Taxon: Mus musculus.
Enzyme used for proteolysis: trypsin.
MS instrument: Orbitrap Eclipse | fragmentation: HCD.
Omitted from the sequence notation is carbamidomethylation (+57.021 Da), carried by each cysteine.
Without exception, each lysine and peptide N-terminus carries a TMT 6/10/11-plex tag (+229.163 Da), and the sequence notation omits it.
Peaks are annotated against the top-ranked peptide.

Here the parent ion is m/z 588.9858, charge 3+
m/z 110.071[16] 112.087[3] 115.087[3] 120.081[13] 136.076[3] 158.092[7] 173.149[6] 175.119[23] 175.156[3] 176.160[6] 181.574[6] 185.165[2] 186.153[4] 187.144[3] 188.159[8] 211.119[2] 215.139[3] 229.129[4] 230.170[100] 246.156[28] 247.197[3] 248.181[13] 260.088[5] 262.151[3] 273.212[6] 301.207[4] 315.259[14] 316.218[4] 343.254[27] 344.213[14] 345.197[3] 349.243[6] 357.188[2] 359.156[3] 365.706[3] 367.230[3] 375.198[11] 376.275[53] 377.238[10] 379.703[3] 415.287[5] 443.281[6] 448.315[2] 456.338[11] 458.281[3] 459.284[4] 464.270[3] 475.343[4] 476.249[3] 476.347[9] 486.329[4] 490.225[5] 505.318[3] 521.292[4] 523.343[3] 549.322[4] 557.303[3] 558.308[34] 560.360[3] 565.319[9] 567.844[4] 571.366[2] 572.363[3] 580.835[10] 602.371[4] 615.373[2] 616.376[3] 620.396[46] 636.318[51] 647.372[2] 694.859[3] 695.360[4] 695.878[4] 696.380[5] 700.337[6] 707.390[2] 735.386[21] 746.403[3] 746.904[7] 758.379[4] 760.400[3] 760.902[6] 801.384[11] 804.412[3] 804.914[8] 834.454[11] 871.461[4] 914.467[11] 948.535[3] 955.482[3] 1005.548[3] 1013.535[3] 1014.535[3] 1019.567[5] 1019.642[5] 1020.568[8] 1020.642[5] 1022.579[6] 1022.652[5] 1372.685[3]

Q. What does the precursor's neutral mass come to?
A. It comes to 1763.936 Da, via (m/z − 1.00728) × 3.

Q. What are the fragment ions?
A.
175.119  y1 +R
246.156  y2 +A
375.198  y3 +E
490.225  y4 +D
565.319  y10²⁺
694.859  y13²⁺ +SGD
377.238  b1 +F
464.270  b2 +S
521.292  b3 +G
636.318  b4 +D
735.386  b5 +V
834.454  b6 +V
695.878  b11²⁺
760.400  b12²⁺ +E
158.092  y1-NH3
229.129  y2-NH3
357.188  y3-H2O
700.337  y6-NH3
801.384  y7-NH3
914.467  y8-NH3
1013.535  y9-NH3
349.243  a1
707.390  a5
260.088  int SGD
359.156  int SGDV
112.087  immonium R-NH3
120.081  immonium F
230.170  tag ion
695.360  y13²⁺ M+1
696.380  b11²⁺ M+1
1014.535  y9-NH3 M+1

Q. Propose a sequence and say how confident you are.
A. FSGDVVLTARDEAR (prob. 99%)

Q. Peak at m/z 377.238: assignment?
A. The annotation at m/z 377.238 is b1, which stands for the first residue (F), charge 1+.